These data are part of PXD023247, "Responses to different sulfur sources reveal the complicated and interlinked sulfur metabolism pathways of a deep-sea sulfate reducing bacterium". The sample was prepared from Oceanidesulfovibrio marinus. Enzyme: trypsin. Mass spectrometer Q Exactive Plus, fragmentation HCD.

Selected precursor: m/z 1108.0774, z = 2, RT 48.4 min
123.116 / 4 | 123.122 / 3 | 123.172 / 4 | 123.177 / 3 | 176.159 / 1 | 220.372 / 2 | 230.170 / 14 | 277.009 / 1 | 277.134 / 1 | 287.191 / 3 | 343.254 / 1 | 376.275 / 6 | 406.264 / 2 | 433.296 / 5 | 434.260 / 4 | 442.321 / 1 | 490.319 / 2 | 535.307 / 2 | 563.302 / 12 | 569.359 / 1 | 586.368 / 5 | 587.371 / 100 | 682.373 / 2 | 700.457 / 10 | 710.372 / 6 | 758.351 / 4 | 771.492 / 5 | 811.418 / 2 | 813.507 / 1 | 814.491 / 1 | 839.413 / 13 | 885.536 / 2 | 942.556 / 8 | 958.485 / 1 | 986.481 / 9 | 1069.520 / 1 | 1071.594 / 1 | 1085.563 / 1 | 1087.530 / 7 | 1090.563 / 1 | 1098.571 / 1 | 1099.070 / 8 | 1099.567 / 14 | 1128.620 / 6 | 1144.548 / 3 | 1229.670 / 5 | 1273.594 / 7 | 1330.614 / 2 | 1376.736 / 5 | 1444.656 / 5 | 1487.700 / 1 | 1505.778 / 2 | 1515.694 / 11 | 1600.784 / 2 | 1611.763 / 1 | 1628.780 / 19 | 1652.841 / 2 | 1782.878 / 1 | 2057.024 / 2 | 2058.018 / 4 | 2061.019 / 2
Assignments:
- cleaved tag, 230.17
- b1, 287.19
- y1, 376.28
- a2, 406.26
- y2, 433.30
- b2, 434.26
- y3, 490.32
- a3, 535.31
- b3, 563.30
- y4-H2O, 569.36
- y4, 587.37
- a4, 682.37
- y5, 700.46
- b4, 710.37
- y6, 771.49
- a5, 811.42
- b5, 839.41
- y7, 885.54
- y8, 942.56
- a6, 958.49
- b6, 986.48
- b7-H2O, 1069.52
- y9, 1071.59
- b7, 1087.53
- precursor-H2O 2+, 1099.07
- precursor-NH3 2+, 1099.57
- y10, 1128.62
- b8, 1144.55
- y11, 1229.67
- b9, 1273.59
- b10, 1330.61
- y12, 1376.74
- b11, 1444.66
- a12, 1487.70
- y13, 1505.78
- b12, 1515.69
- a13, 1600.78
- b13-NH3, 1611.76
- b13, 1628.78
- y14, 1652.84
Proposed peptide: (tmt)-GFEFEFTGEGNALPGGK(tmt) (prob. 99%)
Mass error: +1.8 ppm
Share of listed intensity explained: 87%
Bonds covered: 16 of 16
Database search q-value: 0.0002
Neutral mass: 2214.140 Da